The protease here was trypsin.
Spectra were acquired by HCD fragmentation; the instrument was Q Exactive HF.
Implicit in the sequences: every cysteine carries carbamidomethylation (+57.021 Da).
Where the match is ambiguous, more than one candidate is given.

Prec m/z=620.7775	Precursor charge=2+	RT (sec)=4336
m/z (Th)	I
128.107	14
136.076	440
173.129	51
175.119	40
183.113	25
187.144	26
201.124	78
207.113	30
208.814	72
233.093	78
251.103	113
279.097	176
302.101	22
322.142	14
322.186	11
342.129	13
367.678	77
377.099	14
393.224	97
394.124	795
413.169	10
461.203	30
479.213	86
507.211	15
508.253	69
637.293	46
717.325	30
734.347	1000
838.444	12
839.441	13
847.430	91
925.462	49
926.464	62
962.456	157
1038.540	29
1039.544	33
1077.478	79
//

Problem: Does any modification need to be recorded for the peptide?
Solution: No.

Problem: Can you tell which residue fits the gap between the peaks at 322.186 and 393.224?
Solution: The gap equals 71.038 and corresponds to alanine (A), which has a residue mass of 71.037.

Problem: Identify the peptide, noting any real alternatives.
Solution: YDDLPEDAFR
Chance of being right: 0.99

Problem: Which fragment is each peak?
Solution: y(1) at 175.119; y(2) at 322.186; y(3) at 393.224; y(4) at 508.253; y(5) at 637.293; y(6) at 734.347; y(6)(2+) at 367.678; y(7) at 847.430; y(8) at 962.456; y(9) at 1077.478; b(2) at 279.097; b(3) at 394.124; b(4) at 507.211; y(6)-17 at 717.325; a(2) at 251.103; a(4) at 479.213; internal-PED at 342.129; internal-PEDA at 413.169; immonium Y at 136.076

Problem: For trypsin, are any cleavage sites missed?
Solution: No.

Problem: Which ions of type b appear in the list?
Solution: b2, b3 and b4.

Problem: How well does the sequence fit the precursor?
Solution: A theoretical m/z of 620.7777 puts the error at -0.3 ppm.

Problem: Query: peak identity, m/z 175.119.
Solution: m/z 175.119 corresponds to y(1), i.e. the last residue (R), charge 1+.